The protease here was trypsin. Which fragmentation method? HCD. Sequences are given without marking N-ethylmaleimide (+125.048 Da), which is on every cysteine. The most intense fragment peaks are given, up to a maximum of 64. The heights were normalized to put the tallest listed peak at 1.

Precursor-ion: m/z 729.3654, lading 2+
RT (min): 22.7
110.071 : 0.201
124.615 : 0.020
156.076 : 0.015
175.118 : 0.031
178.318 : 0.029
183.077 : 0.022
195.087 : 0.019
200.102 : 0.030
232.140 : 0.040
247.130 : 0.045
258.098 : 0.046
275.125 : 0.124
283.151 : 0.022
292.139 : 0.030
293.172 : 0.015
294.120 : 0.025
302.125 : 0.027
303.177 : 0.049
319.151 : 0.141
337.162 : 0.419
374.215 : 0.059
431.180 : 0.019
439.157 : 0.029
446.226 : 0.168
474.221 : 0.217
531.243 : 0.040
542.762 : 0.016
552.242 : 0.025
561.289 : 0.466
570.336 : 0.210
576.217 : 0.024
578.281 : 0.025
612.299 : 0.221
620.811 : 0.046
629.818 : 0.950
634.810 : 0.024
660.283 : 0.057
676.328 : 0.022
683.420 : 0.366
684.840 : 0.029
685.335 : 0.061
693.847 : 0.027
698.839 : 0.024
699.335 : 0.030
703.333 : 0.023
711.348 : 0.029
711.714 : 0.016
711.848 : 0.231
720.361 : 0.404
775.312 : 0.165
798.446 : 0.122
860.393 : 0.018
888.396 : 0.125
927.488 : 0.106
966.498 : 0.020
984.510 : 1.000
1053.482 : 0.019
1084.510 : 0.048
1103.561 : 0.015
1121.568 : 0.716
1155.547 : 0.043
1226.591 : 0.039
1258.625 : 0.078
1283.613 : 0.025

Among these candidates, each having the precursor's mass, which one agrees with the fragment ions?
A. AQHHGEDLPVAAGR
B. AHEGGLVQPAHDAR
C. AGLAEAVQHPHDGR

A (AQHHGEDLPVAAGR).

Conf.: 0.99
Ion assignments: 110.071 (immonium H) | 175.118 (y1) | 183.077 (b2-NH3) | 195.087 (internal HG) | 200.102 (b2) | 232.140 (y2) | 247.130 (internal HH-CO) | 275.125 (internal HH) | 303.177 (y3) | 319.151 (b3-H2O) | 337.162 (b3) | 374.215 (y4) | 439.157 (internal HGED) | 446.226 (a4) | 474.221 (b4) | 531.243 (b5) | 542.762 (b10^2) | 561.289 (y11^2) | 570.336 (y6) | 578.281 (b11^2) | 620.811 (y12-H2O^2) | 629.818 (y12^2) | 660.283 (b6) | 683.420 (y7) | 684.840 (y13-H2O^2) | 685.335 (y13-NH3^2) | 693.847 (y13^2) | 720.361 (precursor-H2O^2) | 775.312 (b7) | 798.446 (y8) | 888.396 (b8) | 927.488 (y9) | 966.498 (y10-H2O) | 984.510 (y10) | 1084.510 (b10) | 1103.561 (y11-H2O) | 1121.568 (y11) | 1155.547 (b11) | 1226.591 (b12) | 1258.625 (y12) | 1283.613 (b13)